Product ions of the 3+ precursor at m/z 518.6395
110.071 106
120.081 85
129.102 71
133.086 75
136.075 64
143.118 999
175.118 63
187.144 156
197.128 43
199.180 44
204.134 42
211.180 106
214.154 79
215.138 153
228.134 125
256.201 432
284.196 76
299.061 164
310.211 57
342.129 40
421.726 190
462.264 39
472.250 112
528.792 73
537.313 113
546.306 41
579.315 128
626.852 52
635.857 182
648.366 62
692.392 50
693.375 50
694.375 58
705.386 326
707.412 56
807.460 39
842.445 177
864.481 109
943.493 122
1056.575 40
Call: (cam)-LILTLTHGSVVSTR (confidence 80%)
Marked peaks: 143.118 a1; 256.201 a2; 705.386 y7; 421.726 y8 2+; 635.857 y12 2+; 842.445 y8; 187.144 int. LT-CO; 215.138 int. LT; 579.315 y11 2+; 943.493 y9; 472.250 y9 2+; 110.071 imm H; 284.196 b2; 528.792 y10 2+; 175.118 y1; 648.366 y6; 626.852 y12-H2O 2+; 692.392 y13 2+; 197.128 int. LT-H2O; 1056.575 y10; 462.264 y4

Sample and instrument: Sample details: material: liver. Enzyme: trypsin. How were the ions fragmented? By HCD.